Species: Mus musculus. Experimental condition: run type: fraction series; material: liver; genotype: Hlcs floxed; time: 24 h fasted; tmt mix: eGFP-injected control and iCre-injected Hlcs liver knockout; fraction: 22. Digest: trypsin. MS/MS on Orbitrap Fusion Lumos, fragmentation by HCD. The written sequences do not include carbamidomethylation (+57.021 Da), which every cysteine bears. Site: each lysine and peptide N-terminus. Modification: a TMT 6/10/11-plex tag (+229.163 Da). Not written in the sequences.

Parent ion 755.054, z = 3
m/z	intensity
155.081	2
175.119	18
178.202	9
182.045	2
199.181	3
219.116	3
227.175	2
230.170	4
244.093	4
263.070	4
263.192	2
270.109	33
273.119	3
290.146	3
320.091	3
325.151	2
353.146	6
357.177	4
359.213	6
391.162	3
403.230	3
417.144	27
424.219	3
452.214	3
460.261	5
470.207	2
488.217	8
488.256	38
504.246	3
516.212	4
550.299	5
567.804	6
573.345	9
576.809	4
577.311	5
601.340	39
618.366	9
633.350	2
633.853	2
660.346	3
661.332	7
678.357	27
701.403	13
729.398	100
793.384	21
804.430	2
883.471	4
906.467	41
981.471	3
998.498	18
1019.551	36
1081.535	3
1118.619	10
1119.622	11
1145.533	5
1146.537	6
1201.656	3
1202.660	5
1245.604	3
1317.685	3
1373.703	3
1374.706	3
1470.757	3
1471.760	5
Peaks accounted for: y1 (175.119), y2 (290.146), y3 (403.230), y4 (550.299), y5 (678.357), y6 (793.384), y7 (906.467), y8 (1019.551), y9 (1118.619), b1 (359.213), b2 (488.256), b3 (601.340), b4 (729.398), b6 (883.471), b7 (998.498), b8 (1145.533), y2-NH3 (273.119), y5-H2O (660.346), y5-NH3 (661.332), y10-CH4SO (1201.656), y12-CH4SO (1373.703), y13-CH4SO (1470.757), b7-NH3 (981.471), b8-CH4SO (1081.535), a2 (460.261), a3 (573.345), a4 (701.403), internal PG (155.081), internal II-CO (199.181), internal II (227.175), internal DQ (244.093), internal DM[Oxidation] (263.070), internal PGD (270.109), internal GDM[Oxidation] (320.091), internal IDQ (357.177), internal DQF (391.162), internal PGDM[Oxidation] (417.144), internal IDQF (504.246), internal PGDM[Oxidation]V (516.212), whole tag (230.170), y9 M+1 (1119.622), b8 M+1 (1146.537), y12-CH4SO M+1 (1374.706)
Ranked matches:
1) EEIQPGDM[Oxidation]VIIDQFIDR (prob. 99%)
Modified residues: oxidation on M8; Elemental formula: C96[13C]4H160N23[15N]O33S; Intensity explained: 86%; Bonds covered: 15 of 16; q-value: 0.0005; Source protein: S-methyl-5'-thioadenosine phosphorylase (Mtap, Q9CQ65); Protein positions: 100-116; Observed mass: 2262.140 Da; Order not shown by the fragments: P5-G6